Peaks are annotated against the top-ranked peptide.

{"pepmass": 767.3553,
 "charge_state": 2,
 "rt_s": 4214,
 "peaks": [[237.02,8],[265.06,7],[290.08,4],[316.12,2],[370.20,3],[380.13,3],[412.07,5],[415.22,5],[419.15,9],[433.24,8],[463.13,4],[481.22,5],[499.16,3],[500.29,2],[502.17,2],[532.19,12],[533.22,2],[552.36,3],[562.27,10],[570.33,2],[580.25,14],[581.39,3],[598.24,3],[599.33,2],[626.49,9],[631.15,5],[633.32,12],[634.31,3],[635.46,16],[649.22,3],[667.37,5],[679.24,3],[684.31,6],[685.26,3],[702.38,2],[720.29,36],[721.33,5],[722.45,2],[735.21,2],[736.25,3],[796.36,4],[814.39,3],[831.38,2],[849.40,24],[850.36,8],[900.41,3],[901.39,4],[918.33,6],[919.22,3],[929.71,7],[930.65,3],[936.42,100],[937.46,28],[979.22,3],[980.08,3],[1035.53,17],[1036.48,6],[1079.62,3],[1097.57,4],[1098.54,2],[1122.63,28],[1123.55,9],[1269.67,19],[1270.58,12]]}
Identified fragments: 237.02 = a2+, 265.06 = b2+, 290.08 = y2+, 412.07 = b3+, 419.15 = y3+, 481.22 = b4-H2O+, 499.16 = b4+, 532.19 = y4+, 533.22 = y4+ isotope, 570.33 = a5+, 580.25 = b5-H2O+, 581.39 = b5-H2O+ isotope, 598.24 = b5+, 626.49 = y11-H2O++, 633.32 = y5+, 634.31 = y5+ isotope, 635.46 = y11++, 667.37 = b6-H2O+, 702.38 = y6-H2O+, 720.29 = y6+, 721.33 = y6+ isotope, 796.36 = b7-H2O+, 814.39 = b7+, 831.38 = y7-H2O+, 849.40 = y7+, 850.36 = y7+ isotope, 901.39 = b8+, 918.33 = y8-H2O+, 919.22 = y8-H2O+ isotope, 936.42 = y8+, 937.46 = y8+ isotope, 1035.53 = y9+, 1036.48 = y9+ isotope, 1097.57 = b10-H2O+, 1098.54 = b10-H2O+ isotope, 1122.63 = y10+, 1123.55 = y10+ isotope, 1269.67 = y11+, 1270.58 = y11+ isotope
Likeliest peptide: TYFSVSESTLEDR [confident]
PTMs: none
Formula: C66H100N16O26
Theoretical neutral mass: 1532.6995 Da
Intensity explained: 83%
Backbone bonds with an ion: 10 of 12
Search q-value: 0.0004
Protein: DAC domain-containing protein (mhp486, Q600G9)
Position in protein: 127-139
Species: Mesomycoplasma hyopneumoniae
Neutral mass: 1532.696 Da
Residues whose order the peaks leave open: T1-Y2, D12-R13

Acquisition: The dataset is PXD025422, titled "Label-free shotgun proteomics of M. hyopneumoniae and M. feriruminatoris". Species in the dataset: Mesomycoplasma hyopneumoniae 232 and Mycoplasma feriruminatoris. Whole-proteome label-free shotgun comparison of a slow-growing mycoplasma (M. hyopneumoniae) and a fast-growing one (M. feriruminatoris) to study proteome features linked to growth rate. Cells of each species were grown in their own medium, lysed with urea or SDS buffer, with two biological replicates per condition and species. Sample details: strain: 232; material: cells; medium: Hayflick medium without glucose with 0.5% sodium pyruvate; time: 48 h growth. Protease used: trypsin. Spectra were recorded on LTQ Orbitrap Velos using CID fragmentation. Fragment tolerance: 0.5 m/z.